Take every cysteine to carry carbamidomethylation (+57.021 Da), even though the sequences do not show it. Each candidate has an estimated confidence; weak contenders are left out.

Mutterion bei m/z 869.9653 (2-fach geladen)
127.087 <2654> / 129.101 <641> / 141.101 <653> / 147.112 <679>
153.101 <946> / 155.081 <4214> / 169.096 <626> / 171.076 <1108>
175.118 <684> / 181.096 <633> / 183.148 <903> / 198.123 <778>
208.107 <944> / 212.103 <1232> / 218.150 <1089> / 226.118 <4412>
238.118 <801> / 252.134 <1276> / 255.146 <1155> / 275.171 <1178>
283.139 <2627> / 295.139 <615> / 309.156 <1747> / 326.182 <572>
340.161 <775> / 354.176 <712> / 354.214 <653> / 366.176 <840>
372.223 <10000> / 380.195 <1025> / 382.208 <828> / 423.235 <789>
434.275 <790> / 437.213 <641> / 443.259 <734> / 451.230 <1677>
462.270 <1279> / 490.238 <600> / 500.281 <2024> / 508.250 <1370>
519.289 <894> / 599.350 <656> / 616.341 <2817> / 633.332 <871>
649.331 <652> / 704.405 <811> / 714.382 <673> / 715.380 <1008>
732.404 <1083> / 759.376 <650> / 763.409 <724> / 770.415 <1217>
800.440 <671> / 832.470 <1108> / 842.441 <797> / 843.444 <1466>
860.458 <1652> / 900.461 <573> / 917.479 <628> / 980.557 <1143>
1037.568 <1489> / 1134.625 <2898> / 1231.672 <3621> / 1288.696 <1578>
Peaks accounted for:
ion	m/z
y1	147.112
y2	218.150
y3	275.171
y4	372.223
y5	443.259
y6	500.281
y7	599.350
y9	770.415
y11	980.557
y12	1037.568
y12(2+)	519.289
y13	1134.625
y14	1231.672
y14(2+)	616.341
y15	1288.696
b2	155.081
b3	226.118
b4	283.139
b5	380.195
b6	451.230
b7	508.250
b10	759.376
y1-H2O	129.101
y4-H2O	354.214
b3-H2O	208.107
b7-H2O	490.238
a2	127.087
a3	198.123
a4	255.146
a6	423.235
internal PA-CO	141.101
internal PA	169.096
internal GPP	252.134
internal GPPG	309.156
internal PIGN	382.208
internal PPGPI	462.270
Proposed sequence: GPAGPAGPPGPIGNVGAPGAK (confidence 99%)
PTMs: none
Molecular formula: C77H123N23O23
Theoretical neutral mass: 1737.9162 Da
Precursor mass error: -0.1 ppm
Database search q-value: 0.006
Species: Homo sapiens
Termini: one end was not made by the enzyme

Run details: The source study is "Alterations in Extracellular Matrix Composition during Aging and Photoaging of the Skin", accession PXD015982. Organism(s): Homo sapiens. Recorded for this sample: material: skin, inner arm (sun-protected); extract: insoluble ECM fraction (CNBr digest). Digestion: trypsin. Data were collected with HCD fragmentation on LTQ Orbitrap Velos.